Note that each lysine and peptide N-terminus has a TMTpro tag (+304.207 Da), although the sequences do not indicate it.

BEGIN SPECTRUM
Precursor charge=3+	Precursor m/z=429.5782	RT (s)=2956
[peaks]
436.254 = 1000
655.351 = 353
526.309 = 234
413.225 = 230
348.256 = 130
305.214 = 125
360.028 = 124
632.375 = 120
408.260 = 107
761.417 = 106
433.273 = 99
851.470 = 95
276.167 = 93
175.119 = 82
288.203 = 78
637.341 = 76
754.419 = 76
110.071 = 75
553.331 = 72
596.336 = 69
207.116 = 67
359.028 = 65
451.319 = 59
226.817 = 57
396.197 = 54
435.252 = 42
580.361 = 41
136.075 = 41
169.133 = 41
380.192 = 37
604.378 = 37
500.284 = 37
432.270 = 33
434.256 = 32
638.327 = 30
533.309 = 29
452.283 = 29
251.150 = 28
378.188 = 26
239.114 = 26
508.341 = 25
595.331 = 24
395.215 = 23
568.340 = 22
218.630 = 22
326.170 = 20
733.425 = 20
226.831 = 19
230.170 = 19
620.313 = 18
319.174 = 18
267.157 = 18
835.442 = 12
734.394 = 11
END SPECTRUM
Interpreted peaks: 110.071 (Imm-H) | 175.119 (y1) | 207.116 (y3^2+) | 239.114 (internal HT) | 251.150 (internal IH) | 276.167 (y2) | 305.214 (intact tag) | 319.174 (y5-H2O^2+) | 326.170 (internal PVE) | 380.192 (internal EIH) | 395.215 (y3-H2O) | 396.197 (y3-NH3) | 408.260 (a1) | 413.225 (y3) | 436.254 (b1) | 526.309 (y4) | 533.309 (b2) | 604.378 (a3) | 632.375 (b3) | 637.341 (y5-H2O) | 638.327 (y5-NH3) | 655.351 (y5) | 733.425 (a4) | 754.419 (y6) | 761.417 (b4) | 851.470 (y7)
Rank 1: MPVEIHTR - 0.99
Mods: only the fixed ones | Chemical formula: C50[13C]7H96N14[15N]2O15S | Theoretical neutral mass: 1285.7137 Da | Precursor error: -0.7 ppm | Share of listed intensity explained: 71% | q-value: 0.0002 | Order taken from the database: none

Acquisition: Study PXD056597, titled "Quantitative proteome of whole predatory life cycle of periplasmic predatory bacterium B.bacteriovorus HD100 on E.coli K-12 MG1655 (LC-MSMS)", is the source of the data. The sample originates from Bdellovibrio bacteriovorus HD100. The sample: strain: HD100 and K-12 MG1655; material: cell pellet; genotype: wild type; medium: Ca/HEPES buffer. Proteolysis was carried out with trypsin. MS instrument: Orbitrap Fusion Lumos.